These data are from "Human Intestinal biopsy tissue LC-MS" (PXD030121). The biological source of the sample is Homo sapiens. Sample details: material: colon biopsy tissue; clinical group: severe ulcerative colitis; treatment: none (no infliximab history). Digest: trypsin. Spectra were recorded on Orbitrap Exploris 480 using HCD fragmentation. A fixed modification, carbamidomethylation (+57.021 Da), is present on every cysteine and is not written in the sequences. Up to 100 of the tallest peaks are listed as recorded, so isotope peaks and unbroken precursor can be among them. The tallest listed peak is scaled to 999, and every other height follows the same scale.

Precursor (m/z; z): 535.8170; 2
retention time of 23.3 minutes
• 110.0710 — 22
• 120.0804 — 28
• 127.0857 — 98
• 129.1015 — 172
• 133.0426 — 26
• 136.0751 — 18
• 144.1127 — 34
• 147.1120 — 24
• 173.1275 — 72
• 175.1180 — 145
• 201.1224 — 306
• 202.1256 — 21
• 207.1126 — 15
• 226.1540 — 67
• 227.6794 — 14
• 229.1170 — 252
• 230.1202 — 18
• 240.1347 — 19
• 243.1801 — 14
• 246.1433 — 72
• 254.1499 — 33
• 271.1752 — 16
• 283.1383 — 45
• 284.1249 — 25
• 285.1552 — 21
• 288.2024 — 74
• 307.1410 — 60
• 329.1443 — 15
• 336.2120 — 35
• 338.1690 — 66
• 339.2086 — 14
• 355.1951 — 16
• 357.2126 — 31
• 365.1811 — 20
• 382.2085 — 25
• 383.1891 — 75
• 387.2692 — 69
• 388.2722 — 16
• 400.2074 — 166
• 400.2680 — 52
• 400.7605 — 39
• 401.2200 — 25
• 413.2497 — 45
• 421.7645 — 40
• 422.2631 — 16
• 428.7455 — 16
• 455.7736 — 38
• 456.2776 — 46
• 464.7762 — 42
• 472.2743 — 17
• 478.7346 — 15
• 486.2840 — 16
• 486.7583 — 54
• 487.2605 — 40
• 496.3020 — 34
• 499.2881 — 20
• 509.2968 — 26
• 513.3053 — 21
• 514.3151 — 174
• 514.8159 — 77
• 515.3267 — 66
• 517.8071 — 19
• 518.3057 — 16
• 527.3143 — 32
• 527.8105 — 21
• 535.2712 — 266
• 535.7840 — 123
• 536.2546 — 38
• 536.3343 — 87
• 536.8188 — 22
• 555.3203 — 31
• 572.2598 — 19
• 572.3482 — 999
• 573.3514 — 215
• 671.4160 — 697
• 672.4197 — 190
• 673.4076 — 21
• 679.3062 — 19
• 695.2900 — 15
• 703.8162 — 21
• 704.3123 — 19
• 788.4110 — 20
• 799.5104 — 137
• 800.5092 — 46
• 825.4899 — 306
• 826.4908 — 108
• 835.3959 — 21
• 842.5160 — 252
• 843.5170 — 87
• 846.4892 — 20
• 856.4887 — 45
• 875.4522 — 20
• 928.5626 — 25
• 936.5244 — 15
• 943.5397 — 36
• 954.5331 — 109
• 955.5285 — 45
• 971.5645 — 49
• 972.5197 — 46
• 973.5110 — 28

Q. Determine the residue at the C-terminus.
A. Arginine (R)

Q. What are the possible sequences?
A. VEK(carb)VGQVIR - 90%

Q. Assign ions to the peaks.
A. y1 = 175.12, a2 = 201.12, a2 isotope = 202.13, b2 = 229.12, b2 isotope = 230.12, y2-NH3 = 271.18, int VGQ = 285.16, y2 = 288.20, y6++ = 336.21, b3-H2O = 382.21, b3-NH3 = 383.19, y3 = 387.27, y3 isotope = 388.27, y7-NH3++ = 413.25, y7++ = 421.76, y7++ isotope = 422.26, y8++ = 486.28, b4 = 499.29, y4 = 515.33, y5-NH3 = 555.32, y5 = 572.35, y5 isotope = 573.35, y6 = 671.42, y6 isotope = 672.42, y7-NH3 = 825.49, y7-NH3 isotope = 826.49, y7 = 842.52, y7 isotope = 843.52, y8-NH3 = 954.53, y8-NH3 isotope = 955.53, y8 = 971.56

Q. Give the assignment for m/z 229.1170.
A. m/z: 229.1170 | Ion: b2 | Description: the first 2 residues (VE), charge 1+

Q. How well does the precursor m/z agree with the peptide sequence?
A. Error -4.6 ppm vs. calculated m/z 535.8195.